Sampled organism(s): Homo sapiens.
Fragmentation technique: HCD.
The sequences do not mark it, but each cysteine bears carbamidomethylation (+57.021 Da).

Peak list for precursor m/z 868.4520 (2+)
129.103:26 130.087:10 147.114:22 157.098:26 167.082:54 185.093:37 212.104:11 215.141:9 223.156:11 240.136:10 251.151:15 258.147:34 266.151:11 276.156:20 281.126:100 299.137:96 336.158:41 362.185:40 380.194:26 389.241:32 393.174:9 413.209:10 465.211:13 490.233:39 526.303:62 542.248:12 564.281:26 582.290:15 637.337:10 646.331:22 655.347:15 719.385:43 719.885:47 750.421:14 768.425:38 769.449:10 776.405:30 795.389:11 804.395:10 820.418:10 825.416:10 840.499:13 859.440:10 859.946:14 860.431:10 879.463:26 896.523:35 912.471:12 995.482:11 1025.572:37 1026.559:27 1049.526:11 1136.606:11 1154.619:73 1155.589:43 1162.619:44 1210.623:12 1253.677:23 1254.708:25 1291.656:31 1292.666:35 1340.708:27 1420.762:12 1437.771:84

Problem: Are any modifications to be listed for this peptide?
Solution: None.

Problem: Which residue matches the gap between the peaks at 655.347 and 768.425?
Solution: Between the peaks lies a gap of 113.078, matching leucine or isoleucine (L/I), for which the residue mass is 113.084.

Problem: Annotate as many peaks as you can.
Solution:
y1 +K: 147.114
y2 +E: 276.156
y3 +L: 389.241
y4 +H: 526.303
y5 +E: 655.347
y6 +L: 768.425
y7 +K: 896.523
y8 +E: 1025.572
y9 +E: 1154.619
y10 +V: 1253.677
y11 +S: 1340.708
y12 +P: 1437.771
y12 2+: 719.385
y13 2+ +N: 776.405
b2 +PS: 185.093
b3 +N: 299.137
b6 +PSV: 582.290
b14 2+: 795.389
y1-H2O: 129.103
y1-NH3: 130.087
y2-H2O: 258.147
y5-H2O: 637.337
y6-H2O: 750.421
y9-H2O: 1136.606
b2-H2O: 167.082
b3-H2O: 281.126
b5-H2O: 465.211
b6-H2O: 564.281
a2: 157.098
p-H2O 2+: 859.440
p-NH3 2+: 859.946
NP internal: 212.104
HL-CO internal: 223.156
HL internal: 251.151
LEH-H2O internal: 362.185
LEH internal: 380.194
PSVEE internal: 542.248
y12 2+ 13C: 719.885

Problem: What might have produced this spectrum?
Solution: PSNPSVEEKLEHLEK
How sure: high, 99%